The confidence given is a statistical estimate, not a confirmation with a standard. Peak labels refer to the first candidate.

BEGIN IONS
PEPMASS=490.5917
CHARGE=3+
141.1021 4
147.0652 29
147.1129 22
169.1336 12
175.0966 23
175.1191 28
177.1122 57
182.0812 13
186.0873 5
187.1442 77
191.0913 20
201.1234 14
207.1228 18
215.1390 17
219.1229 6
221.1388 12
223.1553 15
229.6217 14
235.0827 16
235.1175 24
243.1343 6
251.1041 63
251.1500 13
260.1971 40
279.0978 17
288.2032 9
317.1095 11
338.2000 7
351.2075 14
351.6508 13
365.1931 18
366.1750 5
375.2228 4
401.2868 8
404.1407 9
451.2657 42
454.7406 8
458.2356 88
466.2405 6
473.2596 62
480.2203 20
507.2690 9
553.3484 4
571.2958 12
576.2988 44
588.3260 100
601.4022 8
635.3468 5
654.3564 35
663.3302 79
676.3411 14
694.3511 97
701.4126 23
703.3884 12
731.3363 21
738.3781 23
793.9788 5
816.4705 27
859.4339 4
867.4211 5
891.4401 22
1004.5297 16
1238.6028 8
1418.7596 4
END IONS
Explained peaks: y(1) (147.1129); y(2) (260.1971); y(3) (375.2228); y(5) (576.2988); y(6) (663.3302); y(8) (891.4401); y(9) (1004.5297); y(10)²⁺ (571.2958); b(2) (215.1390); b(4) (466.2405); b(6) (694.3511); y(11)-NH3 (1238.6028); b(6)-H2O (676.3411); a(2) (187.1442); int SND (317.1095); int LNH (365.1931); int HLD (366.1750); int SSND (404.1407); int NHLD (480.2203)
Peptide: TLNHLDISSNDLK
Confidence in the match: 99%
PTMs: none
Chemical formula: C62H104N18O23
Calculated mass: 1468.7522 Da
Mass error: +0.7 ppm
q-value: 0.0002
From protein: NACHT, LRR and PYD domains-containing protein 4C (Nlrp4c, Q3TKR3)
Position in protein: 804-816
Taxon: Mus musculus
Measured neutral mass: 1468.753 Da
Stretches of unproven order: T1-L2, S9-N10

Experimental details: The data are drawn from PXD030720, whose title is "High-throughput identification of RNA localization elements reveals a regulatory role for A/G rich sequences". Biological source: Mus musculus. Experimental condition: material: RNA pull-down eluate from differentiated neuronal cell lysate; extract: desthiobiotinylated RNA affinity purification. The peptides result from digestion with trypsin. The instrument in this experiment was Q Exactive HF. Processing: isotope clusters collapsed and converted to charge 1; other peaks left as measured.